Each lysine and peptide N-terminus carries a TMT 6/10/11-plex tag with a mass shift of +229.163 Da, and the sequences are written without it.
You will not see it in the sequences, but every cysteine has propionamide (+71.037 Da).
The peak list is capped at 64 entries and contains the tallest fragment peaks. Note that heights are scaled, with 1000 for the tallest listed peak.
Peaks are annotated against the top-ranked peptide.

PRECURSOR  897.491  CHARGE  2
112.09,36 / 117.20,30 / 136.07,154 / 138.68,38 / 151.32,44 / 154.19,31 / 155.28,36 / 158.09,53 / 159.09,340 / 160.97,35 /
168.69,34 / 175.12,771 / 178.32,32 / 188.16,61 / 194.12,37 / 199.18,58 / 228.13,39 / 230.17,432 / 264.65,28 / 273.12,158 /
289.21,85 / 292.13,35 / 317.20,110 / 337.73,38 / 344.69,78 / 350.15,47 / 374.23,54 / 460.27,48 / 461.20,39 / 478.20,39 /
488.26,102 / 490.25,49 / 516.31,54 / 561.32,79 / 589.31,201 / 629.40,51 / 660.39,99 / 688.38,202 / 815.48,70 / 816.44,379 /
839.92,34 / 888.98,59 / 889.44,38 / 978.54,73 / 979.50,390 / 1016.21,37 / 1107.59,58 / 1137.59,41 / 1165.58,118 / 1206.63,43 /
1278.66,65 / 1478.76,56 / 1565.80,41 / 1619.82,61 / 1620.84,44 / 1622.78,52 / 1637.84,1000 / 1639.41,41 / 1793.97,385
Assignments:
ion	m/z
immonium R-NH3	112.09
immonium Y	136.07
y1-NH3	158.09
immonium W	159.09
y1	175.12
VQ internal	228.13
whole tag	230.17
y2-NH3	273.12
a1	289.21
QY internal	292.13
b1	317.20
YW internal	350.15
a3	460.27
QYW internal	478.20
b3	488.26
y4	516.31
a4	561.32
b4	589.31
y5	629.40
b5	688.38
y6	815.48
b6	816.44
p-NH3++	888.98
y7	978.54
b7	979.50
a8	1137.59
b8	1165.58
b9	1278.66
p	1793.97
Plausible peptides: {"SGNTVQYWLLLDR": 0.99}
Mods: only the fixed ones; Share of listed intensity explained: 66%; Backbone bonds with an ion: 9 of 12; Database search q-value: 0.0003; Protein's organism: Mus musculus; Precursor neutral mass: 1792.967 Da

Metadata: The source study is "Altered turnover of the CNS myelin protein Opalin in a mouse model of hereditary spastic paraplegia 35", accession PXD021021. The sample analysed here came from Mus musculus. Sample conditions: material: brain myelin; mixed conditions: wild type and FA2H knockout at 6, 13 and 17 months. The proteins had been digested by trypsin. The data come from LTQ Orbitrap Velos. The software merged each recognised isotope cluster into one peak at charge 1.